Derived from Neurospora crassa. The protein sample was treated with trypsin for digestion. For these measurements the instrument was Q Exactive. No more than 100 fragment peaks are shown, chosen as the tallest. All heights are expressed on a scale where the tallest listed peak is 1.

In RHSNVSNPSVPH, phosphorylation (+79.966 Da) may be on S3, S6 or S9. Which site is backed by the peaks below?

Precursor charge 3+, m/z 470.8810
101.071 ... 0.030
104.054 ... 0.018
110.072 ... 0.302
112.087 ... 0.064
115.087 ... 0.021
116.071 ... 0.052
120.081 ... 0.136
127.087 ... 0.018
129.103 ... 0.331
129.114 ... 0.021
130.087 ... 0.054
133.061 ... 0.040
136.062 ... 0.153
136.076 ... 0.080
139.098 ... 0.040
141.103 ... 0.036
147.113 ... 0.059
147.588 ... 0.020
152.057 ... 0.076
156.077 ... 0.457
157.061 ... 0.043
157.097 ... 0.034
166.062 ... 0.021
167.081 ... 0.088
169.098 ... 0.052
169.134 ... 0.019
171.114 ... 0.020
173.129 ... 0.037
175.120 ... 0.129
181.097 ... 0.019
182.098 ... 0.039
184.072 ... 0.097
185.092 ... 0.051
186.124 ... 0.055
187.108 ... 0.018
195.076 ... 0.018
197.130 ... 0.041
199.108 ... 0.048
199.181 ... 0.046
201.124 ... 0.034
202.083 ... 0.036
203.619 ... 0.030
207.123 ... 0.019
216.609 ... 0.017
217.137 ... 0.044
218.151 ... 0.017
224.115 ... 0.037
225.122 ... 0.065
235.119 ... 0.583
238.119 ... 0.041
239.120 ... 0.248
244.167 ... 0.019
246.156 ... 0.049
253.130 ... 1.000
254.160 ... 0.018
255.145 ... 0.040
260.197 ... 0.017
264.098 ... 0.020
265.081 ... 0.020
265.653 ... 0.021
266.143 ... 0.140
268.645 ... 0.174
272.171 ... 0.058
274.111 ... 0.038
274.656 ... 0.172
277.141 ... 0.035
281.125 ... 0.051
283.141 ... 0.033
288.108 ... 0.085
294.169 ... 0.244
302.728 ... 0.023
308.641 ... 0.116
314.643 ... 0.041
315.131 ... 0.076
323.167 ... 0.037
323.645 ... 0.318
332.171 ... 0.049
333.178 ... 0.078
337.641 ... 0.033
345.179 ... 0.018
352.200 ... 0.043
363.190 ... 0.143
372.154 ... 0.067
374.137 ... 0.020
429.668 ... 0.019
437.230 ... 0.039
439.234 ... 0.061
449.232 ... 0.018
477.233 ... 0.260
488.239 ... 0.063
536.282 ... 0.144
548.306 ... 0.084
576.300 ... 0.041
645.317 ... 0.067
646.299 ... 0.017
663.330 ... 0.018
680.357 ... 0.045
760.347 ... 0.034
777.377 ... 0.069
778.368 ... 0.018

The fragment evidence, b4++ at 288.108 and b5++ at 337.641, agrees with S3 but not with S6. What is seen for y5++ at 268.645, b4++ at 288.108 and y5 at 536.282 fits S3 and does not fit S9. S3 is the site: RHS[+79.9663]NVSNPSVPH.

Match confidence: 0.99
What each peak is: 110.072 immonium H; 112.087 immonium R-NH3; 129.114 a1; 147.588 b2++; 156.077 y1; 157.097 internal PS-CO; 167.081 internal PS-H2O; 169.098 internal VS-H2O; 169.134 internal VP-CO; 182.098 b3-H3PO4++; 184.072 internal SN-H2O; 185.092 internal PS; 187.108 internal VS; 197.130 internal VP; 202.083 internal SN; 235.119 y2-H2O; 239.120 b4-H3PO4++; 253.130 y2; 268.645 y5++; 277.141 b2-NH3; 288.108 b4++; 294.169 b2; 332.171 b6-H3PO4++; 337.641 b5++; 352.200 y3; 363.190 b3-H3PO4; 372.154 b6-H2O++; 429.668 b7-NH3++; 439.234 y4; 477.233 b4-H3PO4; 536.282 y5; 576.300 b5-H3PO4; 663.330 b6-H3PO4; 777.377 b7-H3PO4